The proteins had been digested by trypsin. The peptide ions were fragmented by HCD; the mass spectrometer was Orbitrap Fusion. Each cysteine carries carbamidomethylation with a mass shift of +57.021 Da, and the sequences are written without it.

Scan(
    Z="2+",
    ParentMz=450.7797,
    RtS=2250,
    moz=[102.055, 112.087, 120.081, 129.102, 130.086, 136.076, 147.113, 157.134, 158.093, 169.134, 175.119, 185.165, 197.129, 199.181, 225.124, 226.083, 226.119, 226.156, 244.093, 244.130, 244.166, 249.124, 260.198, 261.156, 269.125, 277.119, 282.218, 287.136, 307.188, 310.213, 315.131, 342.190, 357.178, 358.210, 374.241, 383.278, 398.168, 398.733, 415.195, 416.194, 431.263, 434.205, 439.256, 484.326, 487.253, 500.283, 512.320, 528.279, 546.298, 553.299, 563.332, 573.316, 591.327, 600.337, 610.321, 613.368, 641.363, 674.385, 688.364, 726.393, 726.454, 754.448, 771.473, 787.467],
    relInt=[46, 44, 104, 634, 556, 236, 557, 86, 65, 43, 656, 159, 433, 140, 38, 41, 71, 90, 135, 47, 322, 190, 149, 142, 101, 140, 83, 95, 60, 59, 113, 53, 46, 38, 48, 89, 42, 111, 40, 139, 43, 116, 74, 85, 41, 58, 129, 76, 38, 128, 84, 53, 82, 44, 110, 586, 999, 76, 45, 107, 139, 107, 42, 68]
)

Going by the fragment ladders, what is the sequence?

Precursor: m/z 450.7797; charge: 2+; neutral mass: 899.545 Da.

From the C-terminus, the y series, with water plus one proton (19.018) as its origin:
y1 147.113: +128.095 = K
y2 260.198: +113.085 = L/I
y? 674.385: +414.187 = a stretch that the mass alone does not identify
y? 787.467: +113.082 = L/I
Delta (MH+ - last y): 113.09 = L/I

From a start of one proton (1.007), the b ions read from the N-terminal end:
b? 383.278: +382.271 = a stretch that the mass alone does not identify
b? 512.320: +129.042 = E
b? 641.363: +129.043 = E
b? 754.448: +113.085 = L/I
From the final b ion to the full peptide (MH+, water subtracted): 128.09 = K

Given the precursor mass, the b ion at 383.278 and the y ion at 674.385 break bonds that are 156.10 apart: R

This spectrum was matched to LIREEIK, which has a computed mass of 899.544 Da. The ladders do not distinguish L from I.

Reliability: 0.98
Fragment annotation: 641.363 (b5), 129.102 (y1-H2O), 613.368 (a5), 147.113 (y1), 130.086 (y1-NH3), 260.198 (y2), 199.181 (a2), 726.454 (a6), 512.320 (b4), 754.448 (b6), 383.278 (b3), 484.326 (a4), 528.279 (internal IREE), 674.385 (y5), 787.467 (y6), 102.055 (Imm-E), 112.087 (Imm-R-NH3), 415.195 (internal REE)